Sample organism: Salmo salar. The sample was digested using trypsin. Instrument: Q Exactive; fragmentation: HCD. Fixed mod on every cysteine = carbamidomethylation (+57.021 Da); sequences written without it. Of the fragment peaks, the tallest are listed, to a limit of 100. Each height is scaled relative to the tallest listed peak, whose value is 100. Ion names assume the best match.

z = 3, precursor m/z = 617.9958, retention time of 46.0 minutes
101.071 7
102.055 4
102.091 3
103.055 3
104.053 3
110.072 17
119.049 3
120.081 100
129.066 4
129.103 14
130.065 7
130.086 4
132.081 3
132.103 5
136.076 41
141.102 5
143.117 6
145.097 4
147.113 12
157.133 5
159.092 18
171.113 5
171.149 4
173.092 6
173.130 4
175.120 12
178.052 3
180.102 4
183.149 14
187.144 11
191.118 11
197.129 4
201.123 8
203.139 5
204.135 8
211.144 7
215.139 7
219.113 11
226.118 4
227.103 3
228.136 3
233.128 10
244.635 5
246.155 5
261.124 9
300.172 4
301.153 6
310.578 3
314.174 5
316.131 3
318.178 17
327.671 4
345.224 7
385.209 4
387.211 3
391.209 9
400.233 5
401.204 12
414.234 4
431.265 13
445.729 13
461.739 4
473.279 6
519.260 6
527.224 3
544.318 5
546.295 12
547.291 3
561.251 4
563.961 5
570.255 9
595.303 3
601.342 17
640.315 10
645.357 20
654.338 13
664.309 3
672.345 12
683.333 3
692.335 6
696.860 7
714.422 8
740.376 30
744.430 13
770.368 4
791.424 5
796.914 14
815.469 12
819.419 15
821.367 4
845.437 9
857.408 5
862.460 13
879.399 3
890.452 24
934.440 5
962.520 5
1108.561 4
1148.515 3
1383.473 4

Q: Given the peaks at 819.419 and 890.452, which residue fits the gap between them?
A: A gap of 71.033 fits alanine (A), residue mass 71.037.

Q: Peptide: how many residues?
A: 17 residues long.

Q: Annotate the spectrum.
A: 147.113 y1 +K, 204.135 y2 +G, 318.178 y3 +N, 431.265 y4 +I, 546.295 y5 +D, 645.357 y6 +V, 744.430 y7 +V, 815.469 y8 +A, 962.520 y9 +F, 391.209 b3 +RSF, 244.635 b4++ +P, 672.345 b6 +PS, 819.419 b7 +F, 890.452 b8 +A, 445.729 b8++, 519.260 b9++ +F, 1108.561 b10 +A, 129.103 y1-H2O, 130.086 y1-NH3, 301.153 y3-NH3, 414.234 y4-NH3, 314.174 y6-H2O++, 654.338 b6-H2O, 327.671 b6-H2O++, 401.204 b7-H2O++, 595.303 b11-H2O++, 791.424 a7, 862.460 a8, 143.117 int AV-CO, 171.113 int AV, 191.118 int FA-CO, 219.113 int FA, 228.136 int IN, 385.209 int AVVD, 120.081 F immonium

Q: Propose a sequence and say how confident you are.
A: {"RSFPPSFAFAVVDINGK": "99%"}

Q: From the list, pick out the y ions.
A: y1, y2, y3, y4, y5, y6, y7, y8 and y9.

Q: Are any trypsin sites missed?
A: 1 skipped, after R1.